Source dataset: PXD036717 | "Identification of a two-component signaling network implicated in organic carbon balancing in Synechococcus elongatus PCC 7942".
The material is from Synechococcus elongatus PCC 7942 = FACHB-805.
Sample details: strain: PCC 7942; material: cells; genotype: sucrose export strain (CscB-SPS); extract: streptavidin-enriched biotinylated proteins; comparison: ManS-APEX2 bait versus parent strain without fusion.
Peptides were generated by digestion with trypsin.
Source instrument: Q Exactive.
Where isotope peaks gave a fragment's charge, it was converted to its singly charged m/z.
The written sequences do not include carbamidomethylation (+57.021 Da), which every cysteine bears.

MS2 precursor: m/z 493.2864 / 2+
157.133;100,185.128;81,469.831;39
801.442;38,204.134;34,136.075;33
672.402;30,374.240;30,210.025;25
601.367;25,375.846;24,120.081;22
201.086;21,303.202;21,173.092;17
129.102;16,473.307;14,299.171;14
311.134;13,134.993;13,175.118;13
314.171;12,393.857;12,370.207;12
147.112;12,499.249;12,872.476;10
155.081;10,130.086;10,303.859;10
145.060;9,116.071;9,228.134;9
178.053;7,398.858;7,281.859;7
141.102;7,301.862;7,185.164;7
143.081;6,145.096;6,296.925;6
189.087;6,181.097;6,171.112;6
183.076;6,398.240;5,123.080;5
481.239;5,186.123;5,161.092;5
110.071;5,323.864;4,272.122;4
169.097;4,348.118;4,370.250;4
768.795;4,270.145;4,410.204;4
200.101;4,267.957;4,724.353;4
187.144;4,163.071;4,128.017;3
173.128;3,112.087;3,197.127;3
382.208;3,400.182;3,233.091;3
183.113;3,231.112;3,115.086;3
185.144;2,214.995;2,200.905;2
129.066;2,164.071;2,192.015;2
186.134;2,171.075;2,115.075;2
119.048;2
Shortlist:
#1 LAEAGAVAVGK (99%)
Modifications: none | Molecular formula: C43H76N12O14 | Precursor error: -2.2 ppm | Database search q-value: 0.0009 | Precursor neutral mass: 984.558 Da | Stretches of unproven order: G5-A6
What each peak is:
ion	m/z
a2	157.133
b2	185.128
y9	801.442
y2	204.134
y8	672.402
y4	374.240
y7	601.367
internal AE	201.086
y3	303.202
internal AE-CO	173.092
y1-H2O	129.102
y5	473.307
internal AGAV	299.171
b3	314.171
y1	147.112
y10	872.476
y1-NH3	130.086
internal GAV	228.134
internal AV	171.112
internal AE-H2O	183.076
y2-H2O	186.123
internal AEA	272.122
internal AGA	200.101
internal AG	129.066